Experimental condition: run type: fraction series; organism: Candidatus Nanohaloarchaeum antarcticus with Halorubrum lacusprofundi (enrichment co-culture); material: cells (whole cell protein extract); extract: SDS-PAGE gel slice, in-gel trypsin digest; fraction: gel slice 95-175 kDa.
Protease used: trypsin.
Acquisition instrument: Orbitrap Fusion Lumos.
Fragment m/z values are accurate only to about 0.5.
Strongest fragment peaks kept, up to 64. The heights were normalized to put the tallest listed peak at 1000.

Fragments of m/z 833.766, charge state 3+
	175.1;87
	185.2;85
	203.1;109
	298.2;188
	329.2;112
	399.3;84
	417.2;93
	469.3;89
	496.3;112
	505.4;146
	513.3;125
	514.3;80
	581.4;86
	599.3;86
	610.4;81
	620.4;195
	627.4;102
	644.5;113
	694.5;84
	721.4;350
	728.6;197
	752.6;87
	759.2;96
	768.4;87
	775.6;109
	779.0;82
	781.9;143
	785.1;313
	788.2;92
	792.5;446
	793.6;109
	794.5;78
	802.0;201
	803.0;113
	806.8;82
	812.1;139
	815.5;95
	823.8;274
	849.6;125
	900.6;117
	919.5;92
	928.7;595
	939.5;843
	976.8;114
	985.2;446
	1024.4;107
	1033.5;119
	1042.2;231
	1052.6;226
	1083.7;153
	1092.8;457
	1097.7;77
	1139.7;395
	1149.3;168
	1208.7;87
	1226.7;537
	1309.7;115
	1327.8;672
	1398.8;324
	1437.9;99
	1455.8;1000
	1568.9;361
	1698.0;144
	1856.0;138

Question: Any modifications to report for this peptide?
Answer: None.

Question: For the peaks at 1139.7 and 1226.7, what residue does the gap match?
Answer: The residue mass of serine (S) is 87.0, which matches the gap of 87.0.

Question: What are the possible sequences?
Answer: TTITNLGTELGATSSIFATDEKTK, confident, 99%

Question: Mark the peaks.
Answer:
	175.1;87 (a2)
	185.2;85 (b2-H2O)
	203.1;109 (b2)
	298.2;188 (b3-H2O)
	329.2;112 (n/a)
	399.3;84 (b4-H2O)
	417.2;93 (b4)
	469.3;89 (n/a)
	496.3;112 (n/a)
	505.4;146 (y4)
	513.3;125 (b5-H2O)
	514.3;80 (n/a)
	581.4;86 (n/a)
	599.3;86 (n/a)
	610.4;81 (n/a)
	620.4;195 (y5)
	627.4;102 (b6-NH3)
	644.5;113 (b6)
	694.5;84 (n/a)
	721.4;350 (y6)
	728.6;197 (y14++)
	752.6;87 (n/a)
	759.2;96 (n/a)
	768.4;87 (n/a)
	775.6;109 (n/a)
	779.0;82 (n/a)
	781.9;143 (n/a)
	785.1;313 (y15++)
	788.2;92 (n/a)
	792.5;446 (y7)
	793.6;109 (y7 M+1)
	794.5;78 (n/a)
	802.0;201 (n/a)
	803.0;113 (n/a)
	806.8;82 (n/a)
	812.1;139 (n/a)
	815.5;95 (n/a)
	823.8;274 (n/a)
	849.6;125 (y16++)
	900.6;117 (n/a)
	919.5;92 (y18-H2O++)
	928.7;595 (y18++)
	939.5;843 (y8)
	976.8;114 (n/a)
	985.2;446 (y19++)
	1024.4;107 (n/a)
	1033.5;119 (n/a)
	1042.2;231 (y20++)
	1052.6;226 (y9)
	1083.7;153 (b11-H2O or y21-H2O++)
	1092.8;457 (y21++)
	1097.7;77 (n/a)
	1139.7;395 (y10)
	1149.3;168 (y22++)
	1208.7;87 (y11-H2O)
	1226.7;537 (y11)
	1309.7;115 (y12-H2O)
	1327.8;672 (y12)
	1398.8;324 (y13)
	1437.9;99 (n/a)
	1455.8;1000 (y14)
	1568.9;361 (y15)
	1698.0;144 (y16)
	1856.0;138 (y18)